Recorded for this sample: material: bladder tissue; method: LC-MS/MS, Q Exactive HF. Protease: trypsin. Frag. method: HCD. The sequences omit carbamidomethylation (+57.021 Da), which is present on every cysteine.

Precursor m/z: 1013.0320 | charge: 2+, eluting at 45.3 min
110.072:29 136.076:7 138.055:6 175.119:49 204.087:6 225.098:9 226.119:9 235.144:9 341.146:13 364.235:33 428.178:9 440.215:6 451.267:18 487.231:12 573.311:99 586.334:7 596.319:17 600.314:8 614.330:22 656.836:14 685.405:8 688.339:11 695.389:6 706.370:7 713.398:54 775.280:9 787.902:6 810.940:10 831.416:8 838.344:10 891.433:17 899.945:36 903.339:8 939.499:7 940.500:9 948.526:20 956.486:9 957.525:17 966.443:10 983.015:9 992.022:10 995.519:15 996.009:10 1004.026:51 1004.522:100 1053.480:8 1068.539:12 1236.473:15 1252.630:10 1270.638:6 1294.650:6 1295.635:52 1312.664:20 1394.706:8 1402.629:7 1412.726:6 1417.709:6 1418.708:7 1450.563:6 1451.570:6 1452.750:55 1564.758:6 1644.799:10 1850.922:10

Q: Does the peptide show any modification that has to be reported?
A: No, there is none to report.

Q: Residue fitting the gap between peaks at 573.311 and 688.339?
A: Gap 115.028: aspartate (D), residue mass 115.027.

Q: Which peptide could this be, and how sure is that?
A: ILHSYVPEEIRDGNQVR [confident]

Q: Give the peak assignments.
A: 110.072 -> imm H, 136.076 -> imm Y, 175.119 -> y1, 225.098 -> int(HS), 364.235 -> b3, 451.267 -> b4, 487.231 -> int(HSYV), 573.311 -> y5, 586.334 -> a5, 596.319 -> b5-H2O, 614.330 -> b5, 656.836 -> y11 2+, 685.405 -> a6, 688.339 -> y6, 695.389 -> b6-H2O, 706.370 -> y12 2+, 713.398 -> b6, 787.902 -> y13 2+, 831.416 -> y14 2+, 891.433 -> y15-NH3 2+, 899.945 -> y15 2+, 939.499 -> b8, 940.500 -> y8-NH3, 956.486 -> y16 2+, 957.525 -> y8, 1004.026 -> prec-H2O 2+, 1004.522 -> prec-NH3 2+, 1068.539 -> b9, 1294.650 -> y11-H2O, 1295.635 -> y11-NH3, 1312.664 -> y11, 1394.706 -> y12-NH3, 1452.750 -> b12, 1644.799 -> y14-NH3

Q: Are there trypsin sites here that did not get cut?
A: 1; cleavage was missed after R11.

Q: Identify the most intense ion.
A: m/z 1004.522 = prec-NH3 2+; the whole peptide after loss of ammonia.

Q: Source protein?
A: 5-cytosine rRNA methyltransferase NSUN4 (NSUN4, Q96CB9), residues 216 to 232.